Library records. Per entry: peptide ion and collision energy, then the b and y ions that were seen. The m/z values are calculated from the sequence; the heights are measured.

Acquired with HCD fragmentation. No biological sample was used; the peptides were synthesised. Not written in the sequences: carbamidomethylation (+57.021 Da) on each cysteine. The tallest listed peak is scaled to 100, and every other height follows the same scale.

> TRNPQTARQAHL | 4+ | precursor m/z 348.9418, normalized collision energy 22
511.281 6 [y9²⁺]
463.252 8 [b8²⁺]
462.754 11 [y8²⁺]
431.237 5 [y11³⁺]
421.222 3 [b11³⁺]
398.725 73 [y7²⁺]
372.199 73 [b3]
348.201 7 [y6²⁺]
341.189 100 [y9³⁺]
299.159 4 [b5²⁺]
269.161 4 [y2]
258.156 13 [b2]
235.130 3 [b4²⁺]
186.603 2 [b3²⁺]
132.102 5 [y1]

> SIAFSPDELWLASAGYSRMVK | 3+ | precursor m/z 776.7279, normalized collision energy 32
1481.793 10 [y13]
1368.709 58 [y12]
1182.630 62 [y11]
1069.546 83 [y10]
1064.530 61 [y19²⁺]
1029.012 29 [y18²⁺]
998.509 63 [y9]
955.477 100 [y17²⁺]
911.961 78 [y16²⁺]
911.477 29 [y8]
840.440 34 [y7]
805.922 18 [y14²⁺]
783.418 11 [y6]
741.400 18 [y13²⁺]
684.858 10 [y12²⁺]
272.160 45 [b3]
246.181 10 [y2]
201.123 96 [b2]
147.113 20 [y1]

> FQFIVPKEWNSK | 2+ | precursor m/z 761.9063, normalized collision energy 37
1247.678 4 [y10]
1100.610 3 [y9]
987.526 11 [y8]
888.457 50 [y7]
791.405 5 [y6]
663.310 14 [y5]
635.355 1 [b5]
624.343 1 [y10²⁺]
536.287 3 [b4]
534.267 19 [y4]
495.276 1 [b8²⁺]
444.732 5 [y7²⁺]
423.203 36 [b3]
396.206 1 [y6²⁺]
348.188 10 [y3]
276.134 100 [b2]
234.145 9 [y2]
147.113 3 [y1]

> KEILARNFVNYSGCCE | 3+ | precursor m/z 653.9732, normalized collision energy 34
1348.737 2 [b11]
1185.674 8 [b10]
1071.631 10 [b9]
972.562 4 [b8]
826.914 4 [b14²⁺]
825.494 2 [b7]
746.899 12 [b13²⁺]
718.388 12 [b12²⁺]
711.451 3 [b6]
674.872 26 [b11²⁺]
612.175 2 [y5]
593.341 51 [b10²⁺]
555.350 2 [b5]
536.319 18 [b9²⁺]
525.143 2 [y4]
486.785 10 [b8²⁺]
484.313 4 [b4]
468.122 7 [y3]
413.251 2 [b7²⁺]
371.229 8 [b3]
356.229 2 [b6²⁺]
308.091 100 [y2]
258.145 7 [b2]
148.060 71 [y1]

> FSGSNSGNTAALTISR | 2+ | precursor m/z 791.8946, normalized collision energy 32
1435.714 5 [y15]
1348.682 20 [y14]
1321.638 1 [b14]
1291.660 10 [y13]
1204.628 39 [y12]
1107.506 1 [b12]
1090.585 77 [y11]
1003.553 100 [y10]
994.422 1 [b11]
946.532 39 [y9]
923.385 1 [b10]
852.348 2 [b9]
832.489 67 [y8]
751.301 3 [b8]
731.441 81 [y7]
718.360 1 [y15²⁺]
674.844 1 [y14²⁺]
660.404 81 [y6]
602.818 1 [y12²⁺]
589.367 55 [y5]
580.236 4 [b6]
545.796 1 [y11²⁺]
493.204 8 [b5]
476.283 85 [y4]
379.161 8 [b4]
375.235 33 [y3]
292.129 7 [b3]
262.151 46 [y2]
235.108 27 [b2]
175.119 16 [y1]

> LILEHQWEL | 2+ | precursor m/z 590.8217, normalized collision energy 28
1067.552 14 [y8]
1049.542 38 [b8]
954.468 100 [y7]
920.499 49 [b7]
841.384 14 [y6]
734.420 32 [b6]
712.341 21 [y5]
606.361 10 [b5]
575.282 6 [y4]
534.280 2 [y8²⁺]
525.274 14 [b8²⁺]
477.738 2 [y7²⁺]
469.302 2 [b4]
460.753 6 [b7²⁺]
367.713 2 [b6²⁺]
340.259 5 [b3]
261.145 7 [y2]
227.175 74 [b2]
132.102 35 [y1]

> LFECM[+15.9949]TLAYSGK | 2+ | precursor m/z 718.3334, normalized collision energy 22
1322.576 5 [y11]
1289.554 1 [b11]
1232.533 4 [b10]
1175.507 76 [y10]
1145.501 12 [b9]
1046.464 49 [y9]
982.437 16 [b8]
911.400 10 [b7]
886.434 22 [y8]
798.316 7 [b6]
739.398 28 [y7]
697.268 8 [b5]
661.791 77 [y11²⁺]
638.351 19 [y6]
588.257 95 [y10²⁺]
550.233 9 [b4]
525.267 60 [y5]
523.736 22 [y9²⁺]
454.230 63 [y4]
443.721 3 [y8²⁺]
390.202 32 [b3]
291.166 86 [y3]
261.160 100 [b2]
204.134 30 [y2]
147.113 6 [y1]

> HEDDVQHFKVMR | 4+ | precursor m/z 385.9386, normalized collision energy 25
724.290 8 [b6]
680.391 21 [y5]
596.231 12 [b5]
568.760 7 [b9²⁺]
533.323 12 [y4]
522.792 7 [y8²⁺]
504.712 2 [b8²⁺]
497.163 100 [b4]
473.258 20 [y7²⁺]
431.178 7 [b7²⁺]
425.549 2 [y10³⁺]
412.532 2 [b10³⁺]
409.229 51 [y6²⁺]
405.228 22 [y3]
387.206 2 [y9³⁺]
382.136 17 [b3]
348.864 20 [y8³⁺]
340.699 9 [y5²⁺]
306.159 26 [y2]
273.155 4 [y6³⁺]
267.165 1 [y4²⁺]
267.109 13 [b2]
203.118 4 [y3²⁺]
175.119 10 [y1]

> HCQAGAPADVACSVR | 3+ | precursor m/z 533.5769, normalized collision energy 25
1078.474 1 [b11]
1007.436 3 [b10]
974.472 13 [y9]
908.368 37 [b9]
877.420 15 [y8]
806.383 33 [y7]
793.341 6 [b8]
691.356 15 [y6]
625.251 100 [b6]
592.287 61 [y5]
554.214 16 [b5]
539.740 3 [b11²⁺]
523.258 2 [y10²⁺]
521.250 30 [y4]
504.222 10 [b10²⁺]
497.193 4 [b4]
487.740 83 [y9²⁺]
454.688 8 [b9²⁺]
426.155 2 [b3]
403.695 1 [y7²⁺]
397.174 2 [b8²⁺]
361.656 7 [b7²⁺]
361.219 6 [y3]
346.181 3 [y6²⁺]
313.129 6 [b6²⁺]
298.097 3 [b2]
296.647 5 [y5²⁺]
277.611 5 [b5²⁺]
274.187 1 [y2]
261.129 2 [y4²⁺]
249.100 2 [b4²⁺]
175.119 3 [y1]

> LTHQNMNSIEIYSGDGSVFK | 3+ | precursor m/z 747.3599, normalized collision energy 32
1281.626 13 [b11]
1201.573 35 [y11]
1168.542 61 [b10]
1072.531 31 [y10]
1039.499 17 [b9]
959.447 88 [y9]
926.415 50 [b8]
839.383 18 [b7]
796.384 100 [y8]
725.340 22 [b6]
709.352 62 [y7]
652.330 11 [y6]
641.316 2 [b11²⁺]
594.299 12 [b5]
584.774 17 [b10²⁺]
537.303 39 [y5]
520.253 5 [b9²⁺]
480.257 12 [b4]
463.711 21 [b8²⁺]
420.195 3 [b7²⁺]
393.250 10 [y3]
352.198 5 [b3]
294.181 36 [y2]
215.139 17 [b2]
197.128 7 [y3²⁺]
147.113 11 [y1]